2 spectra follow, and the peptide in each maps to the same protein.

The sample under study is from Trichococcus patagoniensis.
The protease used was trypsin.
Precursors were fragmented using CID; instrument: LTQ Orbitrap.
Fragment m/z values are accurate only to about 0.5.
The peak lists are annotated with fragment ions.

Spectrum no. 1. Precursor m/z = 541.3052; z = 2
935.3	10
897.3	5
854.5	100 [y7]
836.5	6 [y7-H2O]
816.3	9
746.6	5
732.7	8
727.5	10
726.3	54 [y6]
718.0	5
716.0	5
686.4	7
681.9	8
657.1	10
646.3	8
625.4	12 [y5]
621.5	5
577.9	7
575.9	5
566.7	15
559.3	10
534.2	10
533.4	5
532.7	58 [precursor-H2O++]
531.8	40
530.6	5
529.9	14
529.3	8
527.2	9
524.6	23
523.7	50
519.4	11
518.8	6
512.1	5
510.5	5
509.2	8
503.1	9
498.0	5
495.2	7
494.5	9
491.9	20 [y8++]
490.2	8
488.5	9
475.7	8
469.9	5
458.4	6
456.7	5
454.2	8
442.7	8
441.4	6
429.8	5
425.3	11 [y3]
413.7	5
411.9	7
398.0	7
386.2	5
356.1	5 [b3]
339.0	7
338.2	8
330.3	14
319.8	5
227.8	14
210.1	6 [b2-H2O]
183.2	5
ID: VKQTTVSYR
ID confidence: 99%
Not ruled out: none in contention

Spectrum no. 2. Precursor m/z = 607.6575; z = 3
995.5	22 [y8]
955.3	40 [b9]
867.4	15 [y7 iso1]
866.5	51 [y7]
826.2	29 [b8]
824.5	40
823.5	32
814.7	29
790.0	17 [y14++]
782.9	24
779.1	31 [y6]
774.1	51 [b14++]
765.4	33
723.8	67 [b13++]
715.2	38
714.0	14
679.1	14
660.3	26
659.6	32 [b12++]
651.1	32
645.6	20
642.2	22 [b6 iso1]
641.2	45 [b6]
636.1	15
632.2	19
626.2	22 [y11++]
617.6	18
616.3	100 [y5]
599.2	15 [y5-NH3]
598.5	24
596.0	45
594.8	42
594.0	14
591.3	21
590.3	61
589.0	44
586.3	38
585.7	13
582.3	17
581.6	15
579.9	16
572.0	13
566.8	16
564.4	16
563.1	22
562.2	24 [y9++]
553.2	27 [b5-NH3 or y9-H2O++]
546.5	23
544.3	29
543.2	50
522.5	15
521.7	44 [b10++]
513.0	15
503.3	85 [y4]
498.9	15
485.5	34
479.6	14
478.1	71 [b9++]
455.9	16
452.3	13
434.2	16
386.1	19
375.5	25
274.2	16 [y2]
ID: NKIDVAGQESYIQTVR
ID confidence: 99%
Not ruled out: none in contention

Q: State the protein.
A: DNA-binding response OmpR family regulator (C8U37_10722, A0A2T5ILF3).

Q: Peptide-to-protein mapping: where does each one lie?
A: VKQTTVSYR (133-141), NKIDVAGQESYIQTVR (210-225).

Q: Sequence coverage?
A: Covered: 25 of 233 residues = 11%.